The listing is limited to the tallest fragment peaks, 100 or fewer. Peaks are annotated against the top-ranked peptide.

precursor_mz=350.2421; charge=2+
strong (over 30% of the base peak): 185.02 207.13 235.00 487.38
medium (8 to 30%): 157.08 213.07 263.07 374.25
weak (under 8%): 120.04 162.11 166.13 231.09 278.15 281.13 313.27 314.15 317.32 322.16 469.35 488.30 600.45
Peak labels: a2 = 185.02 | b2 = 213.07 | y3 = 317.32 | y4 = 374.25 | y5 = 487.38 | y5 13C = 488.30 | y6 = 600.45
Rank 1: VLLGLGK
Match confidence: very strong, 99%
Mods: none; Molecular formula: C33H62N8O8; Bonds covered: 4 of 6; Source protein: SsrA-binding protein (smpB, O32230); Residues: 119-125; Precursor neutral mass: 698.470 Da

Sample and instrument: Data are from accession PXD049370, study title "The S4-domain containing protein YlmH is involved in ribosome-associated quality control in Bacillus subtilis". Origin (species): Bacillus subtilis subsp. subtilis str. 168. The sample: strain: 168; material: cells; medium: LB; extract: anti-FLAG affinity pull-down, in-gel tryptic digest. The peptides come from proteins digested with trypsin. MS instrument: Q Exactive Plus. Fragment m/z values are accurate only to about 0.5.